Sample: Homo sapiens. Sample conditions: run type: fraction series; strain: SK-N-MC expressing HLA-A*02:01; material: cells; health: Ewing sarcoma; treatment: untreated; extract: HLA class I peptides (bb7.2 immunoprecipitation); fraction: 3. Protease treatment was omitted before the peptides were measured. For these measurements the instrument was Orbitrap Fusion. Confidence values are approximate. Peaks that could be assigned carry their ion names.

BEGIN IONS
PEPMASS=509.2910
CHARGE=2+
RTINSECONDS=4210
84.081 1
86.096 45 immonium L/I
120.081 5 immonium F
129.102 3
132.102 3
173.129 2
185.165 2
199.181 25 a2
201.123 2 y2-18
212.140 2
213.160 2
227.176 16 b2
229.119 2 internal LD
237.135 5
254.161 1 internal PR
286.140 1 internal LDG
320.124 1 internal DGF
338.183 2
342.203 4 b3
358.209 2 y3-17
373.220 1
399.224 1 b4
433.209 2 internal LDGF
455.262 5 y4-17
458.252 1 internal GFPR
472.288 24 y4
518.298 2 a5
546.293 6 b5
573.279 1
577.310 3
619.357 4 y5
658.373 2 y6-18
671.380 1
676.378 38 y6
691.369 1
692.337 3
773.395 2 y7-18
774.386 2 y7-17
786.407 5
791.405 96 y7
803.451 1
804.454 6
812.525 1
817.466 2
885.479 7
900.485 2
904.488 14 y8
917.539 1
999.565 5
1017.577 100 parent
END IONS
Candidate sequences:
1) LLDGFPRTV [0.99]
Calculated monoisotopic mass: 1016.5655 Da
Error: +1.9 ppm
Share of listed intensity explained: 86%
Cleavages seen: 5 of 8
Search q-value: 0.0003
Protein match: Adenylate kinase 2, mitochondrial (AK2, P54819)
Organism: Homo sapiens